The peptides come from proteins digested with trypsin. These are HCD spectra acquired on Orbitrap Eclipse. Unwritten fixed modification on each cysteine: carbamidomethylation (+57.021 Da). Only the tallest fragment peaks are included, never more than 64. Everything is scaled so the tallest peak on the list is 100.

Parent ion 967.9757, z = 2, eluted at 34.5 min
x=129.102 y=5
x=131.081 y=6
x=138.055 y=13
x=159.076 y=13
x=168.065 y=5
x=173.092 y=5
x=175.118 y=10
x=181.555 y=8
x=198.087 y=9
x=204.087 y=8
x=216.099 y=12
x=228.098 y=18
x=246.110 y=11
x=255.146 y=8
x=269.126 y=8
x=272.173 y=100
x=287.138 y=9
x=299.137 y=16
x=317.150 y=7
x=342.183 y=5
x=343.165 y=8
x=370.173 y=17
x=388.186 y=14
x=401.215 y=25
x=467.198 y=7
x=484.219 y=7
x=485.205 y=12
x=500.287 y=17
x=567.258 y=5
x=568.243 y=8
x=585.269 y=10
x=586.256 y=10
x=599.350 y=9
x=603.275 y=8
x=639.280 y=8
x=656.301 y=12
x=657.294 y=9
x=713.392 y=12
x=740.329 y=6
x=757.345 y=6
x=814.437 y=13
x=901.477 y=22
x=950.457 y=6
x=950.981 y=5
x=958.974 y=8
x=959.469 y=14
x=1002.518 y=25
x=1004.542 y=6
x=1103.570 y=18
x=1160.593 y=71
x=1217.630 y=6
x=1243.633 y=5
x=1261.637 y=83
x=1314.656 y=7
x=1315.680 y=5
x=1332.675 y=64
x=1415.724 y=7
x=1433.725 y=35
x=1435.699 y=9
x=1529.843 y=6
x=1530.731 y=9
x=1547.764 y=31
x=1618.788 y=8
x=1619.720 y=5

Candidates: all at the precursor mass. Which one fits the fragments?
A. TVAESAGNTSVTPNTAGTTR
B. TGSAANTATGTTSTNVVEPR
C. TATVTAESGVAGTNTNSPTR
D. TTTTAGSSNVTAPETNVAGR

B, sequence TGSAANTATGTTSTNVVEPR. Matches (b and y ions) = 1 for A, 21 for B, 3 for C and 3 for D.

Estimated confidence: near certain, 99%
Assigned peaks: a2 131.081, b2 159.076, int. TA 173.092, y1 175.118, int. NT-H2O 198.087, int. NT 216.099, b3-H2O 228.098, b3 246.110, y2-NH3 255.146, y2 272.173, b4-H2O 299.137, b4 317.150, b5-H2O 370.173, b5 388.186, y3 401.215, b6-H2O 484.219, b6-NH3 485.205, y4 500.287, b7-H2O 585.269, b7-NH3 586.256, y5 599.350, b7 603.275, b8-H2O 656.301, b8-NH3 657.294, y6 713.392, b9-H2O 757.345, y7 814.437, y8 901.477, parent-H2O++ 958.974, parent-NH3++ 959.469, y9 1002.518, y10 1103.570, y11 1160.593, y12-H2O 1243.633, y12 1261.637, y13-H2O 1314.656, y13 1332.675, y14-H2O 1415.724, y14 1433.725, y15-NH3 1530.731, y15 1547.764, y16 1618.788